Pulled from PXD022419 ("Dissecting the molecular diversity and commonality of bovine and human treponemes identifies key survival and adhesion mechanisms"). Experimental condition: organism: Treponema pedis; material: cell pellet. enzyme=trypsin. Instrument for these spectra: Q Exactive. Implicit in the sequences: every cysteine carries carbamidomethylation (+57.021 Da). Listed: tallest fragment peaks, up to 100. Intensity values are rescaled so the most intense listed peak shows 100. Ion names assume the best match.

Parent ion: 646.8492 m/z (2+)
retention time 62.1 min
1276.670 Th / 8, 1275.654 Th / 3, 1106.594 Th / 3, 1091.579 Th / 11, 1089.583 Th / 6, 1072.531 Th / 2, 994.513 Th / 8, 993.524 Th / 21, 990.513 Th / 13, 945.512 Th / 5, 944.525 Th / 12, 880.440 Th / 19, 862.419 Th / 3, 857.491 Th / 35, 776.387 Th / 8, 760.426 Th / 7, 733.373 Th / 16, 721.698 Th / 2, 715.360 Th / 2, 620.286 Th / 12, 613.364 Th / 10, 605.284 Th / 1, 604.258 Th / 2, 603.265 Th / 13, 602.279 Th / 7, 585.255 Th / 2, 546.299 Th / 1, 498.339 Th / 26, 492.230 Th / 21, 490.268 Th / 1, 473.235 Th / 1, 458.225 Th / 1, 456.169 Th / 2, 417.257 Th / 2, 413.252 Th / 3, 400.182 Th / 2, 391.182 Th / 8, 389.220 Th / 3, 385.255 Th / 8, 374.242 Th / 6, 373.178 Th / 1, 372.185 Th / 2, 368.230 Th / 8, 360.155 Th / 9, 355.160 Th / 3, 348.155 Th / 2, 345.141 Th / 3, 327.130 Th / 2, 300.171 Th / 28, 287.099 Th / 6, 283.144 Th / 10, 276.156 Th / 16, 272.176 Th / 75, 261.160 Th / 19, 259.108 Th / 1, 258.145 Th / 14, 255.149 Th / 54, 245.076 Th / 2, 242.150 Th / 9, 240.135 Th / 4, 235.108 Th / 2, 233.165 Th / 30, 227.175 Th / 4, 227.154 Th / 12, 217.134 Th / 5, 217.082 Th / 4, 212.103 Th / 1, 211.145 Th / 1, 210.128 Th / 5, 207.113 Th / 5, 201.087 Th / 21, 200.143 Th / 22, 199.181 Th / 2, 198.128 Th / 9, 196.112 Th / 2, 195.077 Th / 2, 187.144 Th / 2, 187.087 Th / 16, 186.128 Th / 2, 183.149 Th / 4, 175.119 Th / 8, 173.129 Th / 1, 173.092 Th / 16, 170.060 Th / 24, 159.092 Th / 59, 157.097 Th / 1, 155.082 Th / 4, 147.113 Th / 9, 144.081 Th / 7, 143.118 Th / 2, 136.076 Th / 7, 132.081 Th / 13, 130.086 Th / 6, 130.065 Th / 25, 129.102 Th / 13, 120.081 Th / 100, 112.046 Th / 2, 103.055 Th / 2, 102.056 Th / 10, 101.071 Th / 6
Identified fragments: 147.113 is y1 +K; 276.156 is y2 +E; 391.182 is y3 +D; 492.230 is y4 +T; 620.286 is y5 +Q; 733.373 is y6 +I; 880.440 is y7 +F; 993.524 is y8 +L; 300.171 is b2 +WL; 413.252 is b3 +L; 129.102 is y1-18; 130.086 is y1-17; 258.145 is y2-18; 602.279 is y5-18; 603.265 is y5-17; 715.360 is y6-18; 1089.583 is y9-17; 272.176 is a2; 199.181 is int LL-28; 217.082 is int TD; 227.175 is int LL; 233.165 is int LF-28; 242.150 is int IQ; 245.076 is int DE; 261.160 is int LF; 327.130 is int QTD-18; 345.141 is int QTD; 374.242 is int LLF; 389.220 is int FIQ; 458.225 is int IQTD; 490.268 is int FIQT; 101.071 is imm(Q); 102.056 is imm(E); 120.081 is imm(F); 159.092 is imm(W)
Proposed sequence: WLLFIQTDEK [high]
Monoisotopic mass: 1291.6812 Da; Error: +2.0 ppm; Intensity explained: 52%; Bonds covered: 8 of 9; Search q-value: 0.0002; Measured neutral mass: 1291.684 Da